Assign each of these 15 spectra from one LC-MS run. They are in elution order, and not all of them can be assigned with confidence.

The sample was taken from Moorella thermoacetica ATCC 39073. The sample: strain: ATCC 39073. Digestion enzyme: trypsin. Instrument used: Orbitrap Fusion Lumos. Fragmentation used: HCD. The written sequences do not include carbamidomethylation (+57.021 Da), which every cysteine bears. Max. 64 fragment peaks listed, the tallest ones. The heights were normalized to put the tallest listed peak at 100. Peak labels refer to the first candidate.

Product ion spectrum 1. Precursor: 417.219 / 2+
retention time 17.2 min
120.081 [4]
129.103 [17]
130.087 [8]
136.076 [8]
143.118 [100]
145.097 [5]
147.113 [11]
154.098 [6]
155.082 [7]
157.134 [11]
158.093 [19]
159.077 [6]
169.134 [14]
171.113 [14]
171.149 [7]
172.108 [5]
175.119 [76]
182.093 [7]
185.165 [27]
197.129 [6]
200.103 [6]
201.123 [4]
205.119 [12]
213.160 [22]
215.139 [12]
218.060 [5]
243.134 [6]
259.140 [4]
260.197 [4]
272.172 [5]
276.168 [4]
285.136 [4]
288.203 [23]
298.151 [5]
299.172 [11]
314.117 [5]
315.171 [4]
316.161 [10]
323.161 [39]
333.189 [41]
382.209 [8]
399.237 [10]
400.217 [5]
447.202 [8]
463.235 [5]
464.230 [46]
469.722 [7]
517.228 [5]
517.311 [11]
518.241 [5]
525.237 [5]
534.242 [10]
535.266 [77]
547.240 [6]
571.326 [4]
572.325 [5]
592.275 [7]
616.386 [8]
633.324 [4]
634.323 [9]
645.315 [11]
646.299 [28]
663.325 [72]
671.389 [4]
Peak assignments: 143.118 = a2 | 535.266 = y5 | 175.119 = y1 | 663.325 = y6 | 464.230 = y4 | 333.189 = y3 | 323.161 = y6-H2O^2+ | 646.299 = y6-NH3 | 158.093 = y1-NH3 | 171.113 = b2 | 645.315 = y6-H2O | 299.172 = b3 | 316.161 = y3-NH3 | 447.202 = y4-NH3 | 159.077 = GT internal | 200.103 = QA internal | 518.241 = y5-NH3 | 172.108 = QA-CO internal | 259.140 = y2-NH3 | 276.168 = y2
Assignment: GIQAMGTR
Reliability: 0.99
Matched intensity: 62%
Bond coverage: 6 of 7
Residues whose order the peaks leave open: G1-I2

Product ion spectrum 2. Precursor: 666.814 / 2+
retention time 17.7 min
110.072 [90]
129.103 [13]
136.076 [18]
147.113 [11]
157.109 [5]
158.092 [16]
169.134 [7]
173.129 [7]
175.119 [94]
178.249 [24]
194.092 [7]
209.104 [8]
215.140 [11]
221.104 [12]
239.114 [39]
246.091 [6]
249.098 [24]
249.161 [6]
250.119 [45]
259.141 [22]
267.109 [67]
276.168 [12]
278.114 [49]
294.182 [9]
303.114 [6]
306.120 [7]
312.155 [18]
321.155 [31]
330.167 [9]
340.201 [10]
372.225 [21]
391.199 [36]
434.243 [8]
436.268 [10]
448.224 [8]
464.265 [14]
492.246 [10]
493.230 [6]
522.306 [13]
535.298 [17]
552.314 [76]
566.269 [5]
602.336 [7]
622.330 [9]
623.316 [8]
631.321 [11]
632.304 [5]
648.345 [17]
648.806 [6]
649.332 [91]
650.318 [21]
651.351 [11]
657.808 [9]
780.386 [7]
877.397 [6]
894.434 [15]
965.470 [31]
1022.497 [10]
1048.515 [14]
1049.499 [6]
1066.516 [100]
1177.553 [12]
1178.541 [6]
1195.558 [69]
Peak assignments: 1066.516 = y9 | 175.119 = y1 | 110.072 = imm H | 1195.558 = y10 | 267.109 = b2 | 239.114 = a2 | 965.470 = y8 | 249.098 = b2-H2O | 136.076 = imm Y | 158.092 = y1-NH3 | 894.434 = y7 | 1048.515 = y9-H2O | 522.306 = y4 | 1177.553 = y10-H2O | 651.351 = y5 | 657.808 = p-H2O^2+ | 780.386 = y6 | 877.397 = y7-NH3 | 1049.499 = y9-NH3 | 1178.541 = y10-NH3 | 157.109 = y1-H2O
Assignment: HETANEELYAR
Reliability: 0.99
Matched intensity: 47%
Bond coverage: 8 of 10
Residues whose order the peaks leave open: L8-A10

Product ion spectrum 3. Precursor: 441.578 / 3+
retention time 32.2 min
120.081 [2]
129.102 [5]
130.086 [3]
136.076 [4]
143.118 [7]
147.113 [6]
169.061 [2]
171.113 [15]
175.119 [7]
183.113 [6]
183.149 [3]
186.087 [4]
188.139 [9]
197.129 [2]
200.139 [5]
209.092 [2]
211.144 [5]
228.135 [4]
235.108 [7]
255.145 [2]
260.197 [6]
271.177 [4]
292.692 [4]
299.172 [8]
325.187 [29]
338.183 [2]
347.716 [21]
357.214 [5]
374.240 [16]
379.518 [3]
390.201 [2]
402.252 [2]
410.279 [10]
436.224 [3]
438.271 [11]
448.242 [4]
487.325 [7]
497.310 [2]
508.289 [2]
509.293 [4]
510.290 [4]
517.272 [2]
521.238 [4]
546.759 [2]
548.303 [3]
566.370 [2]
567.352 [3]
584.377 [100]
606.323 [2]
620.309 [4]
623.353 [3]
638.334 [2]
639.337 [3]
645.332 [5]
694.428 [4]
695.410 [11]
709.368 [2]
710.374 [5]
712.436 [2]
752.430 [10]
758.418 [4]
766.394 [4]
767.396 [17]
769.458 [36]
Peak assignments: 175.119 = y1 | 645.332 = y5 | 200.139 = a2 | 758.418 = y6 | 228.135 = b2 | 448.242 = y7^2+ | 548.303 = y9^2+ | 517.272 = y4
Assignment: QVSLHIQDQVR
Reliability: 0.90
Matched intensity: 7%
Bond coverage: 6 of 10
Residues whose order the peaks leave open: Q1-V2, S3-L4, D8-V10
Looks chimeric with: LGQPLNIK [z=2] - 147.113 = y1 | 171.113 = b2 | 260.197 = y2 | 299.172 = b3 | 374.240 = y3 | 487.325 = y4 | 584.377 = y5 | 623.353 = b6 | 712.436 = y6 | 769.458 = y7

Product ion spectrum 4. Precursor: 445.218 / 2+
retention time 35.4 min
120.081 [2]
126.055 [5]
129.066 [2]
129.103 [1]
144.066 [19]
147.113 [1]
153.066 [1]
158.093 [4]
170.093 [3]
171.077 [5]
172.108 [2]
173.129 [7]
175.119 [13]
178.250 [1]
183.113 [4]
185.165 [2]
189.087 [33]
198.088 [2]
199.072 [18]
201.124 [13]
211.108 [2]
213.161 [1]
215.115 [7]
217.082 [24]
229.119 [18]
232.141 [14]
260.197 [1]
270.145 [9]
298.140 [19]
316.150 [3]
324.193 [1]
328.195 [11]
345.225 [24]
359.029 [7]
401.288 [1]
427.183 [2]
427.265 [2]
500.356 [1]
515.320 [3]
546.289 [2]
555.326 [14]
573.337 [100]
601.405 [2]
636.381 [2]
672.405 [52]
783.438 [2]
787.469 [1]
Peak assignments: 175.119 = y1 | 158.093 = y1-NH3 | 316.150 = a3 | 546.289 = y4
Assignment: DDLEEIR
Reliability: 0.85
Matched intensity: 5%
Bond coverage: 2 of 6
Residues whose order the peaks leave open: D1-L3, E4-I6
Looks chimeric with: TDATVLIR [z=2] - 217.082 = b2 | 401.288 = y3 | 500.356 = y4 | 601.405 = y5 | 787.469 = y7

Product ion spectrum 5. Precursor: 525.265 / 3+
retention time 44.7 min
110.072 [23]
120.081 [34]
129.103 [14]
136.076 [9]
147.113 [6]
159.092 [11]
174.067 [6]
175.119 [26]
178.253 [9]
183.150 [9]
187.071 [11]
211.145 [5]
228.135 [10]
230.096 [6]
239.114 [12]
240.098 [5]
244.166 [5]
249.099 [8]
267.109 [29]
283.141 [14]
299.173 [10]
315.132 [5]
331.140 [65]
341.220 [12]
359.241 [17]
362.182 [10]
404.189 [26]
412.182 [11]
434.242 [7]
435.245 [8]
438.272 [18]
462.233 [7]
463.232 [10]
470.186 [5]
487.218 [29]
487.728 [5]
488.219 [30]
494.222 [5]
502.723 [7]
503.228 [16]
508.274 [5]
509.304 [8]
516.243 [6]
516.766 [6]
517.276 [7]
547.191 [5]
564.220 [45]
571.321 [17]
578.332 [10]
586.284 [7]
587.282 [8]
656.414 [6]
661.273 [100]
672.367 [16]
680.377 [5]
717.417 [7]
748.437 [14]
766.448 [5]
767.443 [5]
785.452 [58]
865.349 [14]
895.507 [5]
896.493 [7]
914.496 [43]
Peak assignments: 661.273 = y6 | 331.140 = y6^2+ | 564.220 = y5 | 120.081 = imm F | 175.119 = y1 | 404.189 = y4 | 748.437 = b7-H2O | 578.332 = b5-H2O | 896.493 = b8-NH3 | 586.284 = y11-NH3^2+ | 240.098 = b2-H2O | 895.507 = b8-H2O | 766.448 = b7 | 547.191 = y5-NH3
Assignment: EQKPIIGFPCGGDR
Reliability: 0.90
Matched intensity: 37%
Bond coverage: 5 of 13
Residues whose order the peaks leave open: E1-G7, G11-D13
Looks chimeric with: AGVAYVPGQEG [z=2] - 228.135 = b3 | 299.173 = b4 | 462.233 = b5 | 487.218 = y5

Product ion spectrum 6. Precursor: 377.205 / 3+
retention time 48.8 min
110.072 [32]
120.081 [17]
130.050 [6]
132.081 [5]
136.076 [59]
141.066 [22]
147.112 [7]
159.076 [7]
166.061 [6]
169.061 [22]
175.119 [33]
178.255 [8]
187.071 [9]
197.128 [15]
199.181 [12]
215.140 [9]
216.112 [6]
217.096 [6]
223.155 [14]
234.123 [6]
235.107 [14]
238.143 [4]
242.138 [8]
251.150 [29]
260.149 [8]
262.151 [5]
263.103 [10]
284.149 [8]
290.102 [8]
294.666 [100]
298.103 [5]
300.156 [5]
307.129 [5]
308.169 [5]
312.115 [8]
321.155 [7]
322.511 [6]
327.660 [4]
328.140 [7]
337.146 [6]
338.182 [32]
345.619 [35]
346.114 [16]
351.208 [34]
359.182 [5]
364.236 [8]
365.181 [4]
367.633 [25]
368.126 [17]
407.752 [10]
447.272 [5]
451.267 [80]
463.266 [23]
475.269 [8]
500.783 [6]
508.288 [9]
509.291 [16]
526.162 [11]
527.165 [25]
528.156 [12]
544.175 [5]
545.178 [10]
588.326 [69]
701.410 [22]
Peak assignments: 294.666 = y4^2+ | 451.267 = y3 | 588.326 = y4 | 136.076 = imm Y | 351.208 = y5^2+ | 175.119 = y1 | 338.182 = y2 | 110.072 = imm H | 251.150 = LH internal | 463.266 = y7-H2O^2+ | 701.410 = y5 | 169.061 = b2-H2O | 223.155 = LH-CO internal | 407.752 = y6^2+ | 187.071 = b2 | 364.236 = LLH internal | 159.076 = a2 | 321.155 = y2-NH3 | 500.783 = y8^2+ | 300.156 = GEL internal | 298.103 = b3-H2O
Assignment: EGELLHLYR
Reliability: 0.99
Matched intensity: 58%
Bond coverage: 8 of 8
Residues whose order the peaks leave open: none

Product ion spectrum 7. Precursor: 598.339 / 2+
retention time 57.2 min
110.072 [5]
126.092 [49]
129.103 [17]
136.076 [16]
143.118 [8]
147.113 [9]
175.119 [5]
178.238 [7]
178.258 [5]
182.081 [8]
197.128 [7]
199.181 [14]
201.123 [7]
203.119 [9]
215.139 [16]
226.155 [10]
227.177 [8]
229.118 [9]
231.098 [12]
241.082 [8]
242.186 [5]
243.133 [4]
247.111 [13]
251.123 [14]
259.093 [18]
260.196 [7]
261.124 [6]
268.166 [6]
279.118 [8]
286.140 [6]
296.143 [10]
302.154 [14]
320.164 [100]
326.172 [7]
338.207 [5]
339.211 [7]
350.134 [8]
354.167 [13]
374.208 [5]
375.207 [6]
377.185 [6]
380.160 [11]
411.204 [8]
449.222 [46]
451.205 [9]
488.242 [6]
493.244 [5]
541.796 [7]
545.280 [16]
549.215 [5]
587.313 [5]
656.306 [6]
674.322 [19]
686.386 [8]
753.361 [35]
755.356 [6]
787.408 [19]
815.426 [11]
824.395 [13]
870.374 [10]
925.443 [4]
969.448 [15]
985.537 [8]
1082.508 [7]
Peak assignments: 815.426 = y7 | 985.537 = y9 | 686.386 = y6 | 541.796 = y10^2+ | 488.242 = y4 | 268.166 = b3 | 175.119 = y1 | 587.313 = y5
Assignment: LPGIEVVPESR
Reliability: 0.90
Matched intensity: 7%
Bond coverage: 8 of 10
Residues whose order the peaks leave open: P8-S10

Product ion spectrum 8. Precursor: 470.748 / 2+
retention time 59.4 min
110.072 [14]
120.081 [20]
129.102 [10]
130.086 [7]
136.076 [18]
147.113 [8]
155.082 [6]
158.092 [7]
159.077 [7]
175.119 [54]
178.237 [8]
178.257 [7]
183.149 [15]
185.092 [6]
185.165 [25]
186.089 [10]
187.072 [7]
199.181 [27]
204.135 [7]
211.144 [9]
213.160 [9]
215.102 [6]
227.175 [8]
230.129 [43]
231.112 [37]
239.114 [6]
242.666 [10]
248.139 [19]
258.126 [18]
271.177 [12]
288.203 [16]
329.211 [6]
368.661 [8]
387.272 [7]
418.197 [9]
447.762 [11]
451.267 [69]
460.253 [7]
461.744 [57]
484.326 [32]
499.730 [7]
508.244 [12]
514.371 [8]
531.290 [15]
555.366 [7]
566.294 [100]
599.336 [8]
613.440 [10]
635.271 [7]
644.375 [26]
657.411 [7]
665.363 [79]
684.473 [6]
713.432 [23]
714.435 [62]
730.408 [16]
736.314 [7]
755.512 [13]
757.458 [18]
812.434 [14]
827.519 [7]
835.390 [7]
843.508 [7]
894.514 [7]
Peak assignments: 566.294 = y4 | 665.363 = y5 | 451.267 = y3 | 461.744 = p-H2O^2+ | 175.119 = y1 | 120.081 = imm F | 248.139 = a2 | 258.126 = b2-H2O | 136.076 = imm Y | 288.203 = y2 | 812.434 = y6 | 271.177 = y2-NH3 | 158.092 = y1-NH3 | 215.102 = VD internal
Assignment: QFVDYLR
Reliability: 0.99
Matched intensity: 43%
Bond coverage: 6 of 6
Residues whose order the peaks leave open: none
Looks chimeric with: VLTTTHLLAGLDR [z=3] - 213.160 = b2 | 460.253 = y4 | 531.290 = y5 | 644.375 = y6 | 757.458 = y7 | 894.514 = y8

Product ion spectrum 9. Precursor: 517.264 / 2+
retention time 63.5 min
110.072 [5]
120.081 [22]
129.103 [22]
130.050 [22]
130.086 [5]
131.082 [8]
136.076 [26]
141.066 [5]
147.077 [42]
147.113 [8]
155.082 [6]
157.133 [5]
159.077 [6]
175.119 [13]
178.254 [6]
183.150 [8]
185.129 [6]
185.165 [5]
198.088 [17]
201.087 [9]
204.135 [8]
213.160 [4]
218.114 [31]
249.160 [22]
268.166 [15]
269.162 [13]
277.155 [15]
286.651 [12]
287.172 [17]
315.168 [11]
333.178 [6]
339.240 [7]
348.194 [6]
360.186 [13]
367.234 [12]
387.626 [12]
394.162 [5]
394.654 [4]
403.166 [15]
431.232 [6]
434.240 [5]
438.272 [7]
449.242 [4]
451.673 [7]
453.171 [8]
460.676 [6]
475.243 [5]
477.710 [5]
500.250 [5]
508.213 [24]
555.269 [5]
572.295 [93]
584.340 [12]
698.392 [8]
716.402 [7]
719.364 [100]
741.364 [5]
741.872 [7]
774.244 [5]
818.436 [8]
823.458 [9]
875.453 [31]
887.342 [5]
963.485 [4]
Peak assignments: 719.364 = y5 | 572.295 = y4 | 875.453 = y7 | 120.081 = imm F | 198.088 = b3-H2O | 287.172 = a4 | 360.186 = y5^2+ | 175.119 = y1 | 286.651 = y4^2+ | 315.168 = b4 | 131.082 = a2 | 818.436 = y6 | 159.077 = b2 | 475.243 = y3 | 555.269 = y4-NH3 | 141.066 = b2-H2O
Assignment: GTGVFPNWR
Reliability: 0.99
Matched intensity: 43%
Bond coverage: 6 of 8
Residues whose order the peaks leave open: G1-T2, N7-W8

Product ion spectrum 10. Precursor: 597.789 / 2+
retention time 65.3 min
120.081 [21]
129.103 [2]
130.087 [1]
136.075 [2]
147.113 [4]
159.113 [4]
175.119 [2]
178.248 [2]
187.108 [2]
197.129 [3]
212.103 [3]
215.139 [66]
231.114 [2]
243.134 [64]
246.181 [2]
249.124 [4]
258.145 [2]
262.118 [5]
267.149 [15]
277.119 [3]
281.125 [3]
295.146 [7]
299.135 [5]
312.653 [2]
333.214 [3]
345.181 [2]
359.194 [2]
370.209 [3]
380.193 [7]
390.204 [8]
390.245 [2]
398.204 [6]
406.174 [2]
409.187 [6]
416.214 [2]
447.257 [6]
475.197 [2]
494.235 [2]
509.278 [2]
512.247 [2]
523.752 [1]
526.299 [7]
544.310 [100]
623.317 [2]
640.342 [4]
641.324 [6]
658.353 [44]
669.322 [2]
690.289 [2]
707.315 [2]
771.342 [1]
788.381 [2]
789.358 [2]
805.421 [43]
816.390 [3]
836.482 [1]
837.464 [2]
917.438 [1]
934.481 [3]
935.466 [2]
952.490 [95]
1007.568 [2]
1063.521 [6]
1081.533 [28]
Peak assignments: 215.139 = a2 | 243.134 = b2 | 147.113 = y1 | 359.194 = y3-H2O | 129.103 = y1-H2O | 130.087 = y1-NH3
Assignment: ELEIM(+15.99)WETK
Reliability: 0.80
Looks chimeric with: IEFFNPGGSVK [z=2] - 246.181 = y2 | 333.214 = y3 | 390.204 = b3 | 447.257 = y5 | 544.310 = y6 | 658.353 = y7 | 805.421 = y8 | 952.490 = y9 | 1081.533 = y10

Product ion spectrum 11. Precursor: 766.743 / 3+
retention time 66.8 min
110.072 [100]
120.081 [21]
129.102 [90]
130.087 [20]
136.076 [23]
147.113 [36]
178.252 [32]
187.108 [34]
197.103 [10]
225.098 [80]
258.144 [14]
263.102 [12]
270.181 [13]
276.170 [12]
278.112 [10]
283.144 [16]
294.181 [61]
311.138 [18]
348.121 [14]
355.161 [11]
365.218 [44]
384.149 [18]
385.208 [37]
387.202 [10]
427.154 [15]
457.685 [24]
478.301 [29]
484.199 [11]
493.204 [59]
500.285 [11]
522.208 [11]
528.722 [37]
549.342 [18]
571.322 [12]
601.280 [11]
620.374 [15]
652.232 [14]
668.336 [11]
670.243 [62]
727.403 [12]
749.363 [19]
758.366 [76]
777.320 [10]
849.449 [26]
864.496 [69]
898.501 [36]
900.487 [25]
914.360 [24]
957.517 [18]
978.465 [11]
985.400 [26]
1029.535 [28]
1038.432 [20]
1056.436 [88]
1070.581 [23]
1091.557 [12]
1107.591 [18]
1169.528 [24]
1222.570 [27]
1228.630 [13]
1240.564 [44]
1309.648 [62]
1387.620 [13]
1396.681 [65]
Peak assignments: 110.072 = imm H | 129.102 = y1-H2O | 147.113 = y1 | 849.449 = y7 | 1070.581 = b10 | 136.076 = imm Y | 130.087 = y1-NH3 | 258.144 = y2-NH3 | 1228.630 = y10 | 727.403 = b7 | 1091.557 = y9
Assignment: LKGEEGLIMVHIEPQSYVQK
Reliability: 0.90
Matched intensity: 20%
Bond coverage: 5 of 19
Residues whose order the peaks leave open: L1-L7, I8-V10, I12-E13, P14-Q19
Looks chimeric with: HSSDNEPFAALAFK [z=2] - 225.098 = b2 | 294.181 = y2 | 365.218 = y3 | 427.154 = b4 | 478.301 = y4 | 549.342 = y5 | 620.374 = y6 | 670.243 = b6 | 864.496 = y8 | 914.360 = b8 | 985.400 = b9 | 1056.436 = b10 | 1169.528 = b11 | 1240.564 = b12 | 1309.648 = y12 | 1387.620 = b13 | 1396.681 = y13

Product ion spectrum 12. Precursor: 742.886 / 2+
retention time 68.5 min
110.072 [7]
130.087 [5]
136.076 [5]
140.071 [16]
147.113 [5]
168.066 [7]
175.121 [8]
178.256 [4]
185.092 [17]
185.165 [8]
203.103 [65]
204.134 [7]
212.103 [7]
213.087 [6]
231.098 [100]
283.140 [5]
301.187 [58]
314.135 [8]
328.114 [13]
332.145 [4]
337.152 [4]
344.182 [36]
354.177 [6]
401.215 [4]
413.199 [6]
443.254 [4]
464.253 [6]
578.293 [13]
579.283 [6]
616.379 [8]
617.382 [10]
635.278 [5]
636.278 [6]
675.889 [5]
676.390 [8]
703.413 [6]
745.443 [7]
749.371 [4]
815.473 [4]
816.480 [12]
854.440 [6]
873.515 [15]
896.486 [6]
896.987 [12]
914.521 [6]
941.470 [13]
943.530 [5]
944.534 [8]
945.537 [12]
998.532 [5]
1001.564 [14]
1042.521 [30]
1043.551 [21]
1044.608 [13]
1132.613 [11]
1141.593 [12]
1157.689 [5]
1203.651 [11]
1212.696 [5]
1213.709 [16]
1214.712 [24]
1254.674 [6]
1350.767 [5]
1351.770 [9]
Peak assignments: 231.098 = b2 | 203.103 = a2 | 301.187 = y3 | 344.182 = b3 | 1042.521 = y10 | 578.293 = y6 | 941.470 = y9 | 1141.593 = y11 | 204.134 = y2 | 464.253 = y4 | 1254.674 = y12 | 213.087 = b2-H2O | 854.440 = y8 | 147.113 = y1 | 130.087 = y1-NH3 | 136.076 = imm Y | 443.254 = b4
Assignment: TELVTSIYGGYPGK
Reliability: 0.99
Matched intensity: 48%
Bond coverage: 10 of 13
Protein: Xylose import ATP-binding protein XylG (xylG, Q2RGX2)
Protein positions: 302-315
Residues whose order the peaks leave open: T1-E2, I7-Y8
Looks chimeric with: TETTPDDIHGIVQAQGVLTAR [z=3] - 175.121 = y1 | 332.145 = b3 | 616.379 = y6 | 815.473 = y8 | 943.530 = y9

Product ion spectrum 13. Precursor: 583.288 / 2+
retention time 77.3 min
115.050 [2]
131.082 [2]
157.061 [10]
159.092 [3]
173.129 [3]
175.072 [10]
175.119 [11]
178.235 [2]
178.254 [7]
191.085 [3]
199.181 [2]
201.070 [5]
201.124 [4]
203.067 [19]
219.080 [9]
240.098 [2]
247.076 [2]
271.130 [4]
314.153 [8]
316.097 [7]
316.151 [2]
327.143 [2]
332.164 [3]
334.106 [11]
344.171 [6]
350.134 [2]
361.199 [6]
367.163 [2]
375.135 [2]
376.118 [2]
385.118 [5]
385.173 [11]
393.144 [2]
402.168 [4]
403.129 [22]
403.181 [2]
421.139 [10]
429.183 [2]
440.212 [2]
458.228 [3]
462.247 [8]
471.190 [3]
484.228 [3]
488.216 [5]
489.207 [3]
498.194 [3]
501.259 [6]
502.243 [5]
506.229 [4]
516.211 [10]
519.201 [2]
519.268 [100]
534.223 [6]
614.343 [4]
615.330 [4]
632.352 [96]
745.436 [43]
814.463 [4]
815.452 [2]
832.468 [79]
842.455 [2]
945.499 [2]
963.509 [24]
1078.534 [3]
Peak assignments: 519.268 = y4 | 632.352 = y5 | 832.468 = y7 | 745.436 = y6 | 963.509 = y8 | 403.129 = b4-H2O | 203.067 = b2 | 175.119 = y1 | 334.106 = b3 | 516.211 = b5-H2O | 175.072 = a2 | 421.139 = b4 | 219.080 = MS internal | 314.153 = MSL-H2O internal | 462.247 = y3 | 316.097 = b3-H2O | 361.199 = y2 | 344.171 = y2-NH3 | 534.223 = b5 | 501.259 = y4-H2O | 201.070 = MS-H2O internal | 502.243 = y4-NH3 | 506.229 = a5 | 201.124 = SL internal | 814.463 = y7-H2O | 614.343 = y5-H2O | 615.330 = y5-NH3 | 191.085 = MS-CO internal | 159.092 = imm W | 332.164 = MSL internal | 1078.534 = y9 | 173.129 = SL-CO internal | 945.499 = y8-H2O | 393.144 = a4 | 247.076 = DM internal
Assignment: SDMSLIGTWR
Reliability: 0.99
Matched intensity: 86%
Bond coverage: 9 of 9
Residues whose order the peaks leave open: none

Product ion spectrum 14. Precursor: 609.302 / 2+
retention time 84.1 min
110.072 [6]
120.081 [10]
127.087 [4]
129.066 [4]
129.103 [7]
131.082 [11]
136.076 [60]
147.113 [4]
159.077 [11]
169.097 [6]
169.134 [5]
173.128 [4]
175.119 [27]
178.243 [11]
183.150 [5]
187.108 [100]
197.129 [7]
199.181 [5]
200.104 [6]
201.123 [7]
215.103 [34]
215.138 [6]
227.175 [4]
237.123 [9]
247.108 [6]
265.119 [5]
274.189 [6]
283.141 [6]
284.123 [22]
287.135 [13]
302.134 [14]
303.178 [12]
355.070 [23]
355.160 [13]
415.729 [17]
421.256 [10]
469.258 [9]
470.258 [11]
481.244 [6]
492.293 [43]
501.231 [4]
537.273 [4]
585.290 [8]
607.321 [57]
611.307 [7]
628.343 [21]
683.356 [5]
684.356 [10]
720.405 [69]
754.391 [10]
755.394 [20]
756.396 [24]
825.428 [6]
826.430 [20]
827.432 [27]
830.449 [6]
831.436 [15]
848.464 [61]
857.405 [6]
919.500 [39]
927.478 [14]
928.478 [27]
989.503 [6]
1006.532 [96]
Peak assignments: 136.076 = imm Y | 175.119 = y1 | 754.391 = y6 | 120.081 = imm F | 469.258 = y3 | 825.428 = y7 | 683.356 = y5 | 129.066 = b2
Assignment: GAYTAAVDFFR
Reliability: 0.90
Matched intensity: 12%
Bond coverage: 6 of 10
Protein: Uncharacterized protein (Moth_1746, Q2RHP2)
Protein positions: 62-72
Residues whose order the peaks leave open: G1-A2, Y3-T4, V7-D8

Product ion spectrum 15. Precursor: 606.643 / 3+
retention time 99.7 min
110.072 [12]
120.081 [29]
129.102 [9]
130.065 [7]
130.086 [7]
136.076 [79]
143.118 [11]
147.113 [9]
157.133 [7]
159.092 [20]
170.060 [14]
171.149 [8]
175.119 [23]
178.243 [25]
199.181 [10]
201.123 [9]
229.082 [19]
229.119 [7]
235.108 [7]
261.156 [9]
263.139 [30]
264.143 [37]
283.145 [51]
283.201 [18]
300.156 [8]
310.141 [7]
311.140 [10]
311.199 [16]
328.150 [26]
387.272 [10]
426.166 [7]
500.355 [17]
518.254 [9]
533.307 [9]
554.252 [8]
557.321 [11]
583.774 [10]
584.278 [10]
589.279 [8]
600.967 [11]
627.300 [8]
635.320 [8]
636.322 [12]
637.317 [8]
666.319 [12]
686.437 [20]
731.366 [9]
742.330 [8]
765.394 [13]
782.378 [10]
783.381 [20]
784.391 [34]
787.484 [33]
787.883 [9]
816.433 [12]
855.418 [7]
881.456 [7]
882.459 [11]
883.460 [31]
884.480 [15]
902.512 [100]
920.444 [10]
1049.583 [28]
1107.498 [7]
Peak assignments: 136.076 = imm Y | 159.092 = imm W | 110.072 = imm H | 600.967 = p-NH3^3+ | 147.113 = y1 | 129.102 = y1-H2O | 731.366 = y13^2+ | 554.252 = y9^2+ | 742.330 = y6 | 627.300 = y5 | 855.418 = y7 | 130.086 = y1-NH3 | 1107.498 = y9
Assignment: WGLAGLLHDIDYESTK
Reliability: 0.90
Matched intensity: 18%
Bond coverage: 6 of 15
Residues whose order the peaks leave open: W1-L3, A4-L7, H8-D9, Y12-T15
Looks chimeric with: YFDTWILVR [z=2] - 175.119 = y1 | 311.140 = b2 | 387.272 = y3 | 426.166 = b3 | 500.355 = y4 | 686.437 = y5 | 787.484 = y6 | 902.512 = y7 | 1049.583 = y8